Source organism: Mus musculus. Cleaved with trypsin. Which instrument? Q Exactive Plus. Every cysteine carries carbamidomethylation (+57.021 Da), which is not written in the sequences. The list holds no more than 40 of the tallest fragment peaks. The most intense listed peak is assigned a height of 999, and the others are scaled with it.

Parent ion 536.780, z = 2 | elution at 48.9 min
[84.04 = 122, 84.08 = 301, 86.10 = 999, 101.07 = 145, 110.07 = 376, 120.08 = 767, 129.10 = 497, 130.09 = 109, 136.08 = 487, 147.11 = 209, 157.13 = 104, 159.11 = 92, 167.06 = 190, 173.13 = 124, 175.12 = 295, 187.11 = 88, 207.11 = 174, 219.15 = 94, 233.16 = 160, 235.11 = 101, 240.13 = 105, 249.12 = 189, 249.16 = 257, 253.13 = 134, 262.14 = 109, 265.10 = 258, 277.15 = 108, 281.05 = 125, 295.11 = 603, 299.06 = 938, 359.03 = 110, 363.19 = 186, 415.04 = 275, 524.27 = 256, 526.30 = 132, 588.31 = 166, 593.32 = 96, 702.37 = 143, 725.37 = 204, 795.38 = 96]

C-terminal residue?
R = arginine.

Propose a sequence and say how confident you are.
SFIHAVQDR (0.95)

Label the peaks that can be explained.
- 84.04: immonium Q-NH3
- 86.10: immonium L/I
- 101.07: immonium Q
- 110.07: immonium H
- 120.08: immonium F
- 175.12: y1
- 207.11: a2
- 235.11: b2
- 363.19: y6++
- 588.31: y5
- 725.37: y6

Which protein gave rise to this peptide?
Stonin-2 (Ston2, Q8BZ60), residues 537 to 545.

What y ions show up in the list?
y1, y5 and y6.

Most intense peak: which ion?
It is immonium L/I at m/z 86.10: the immonium ion of leucine or isoleucine.

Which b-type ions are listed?
b2.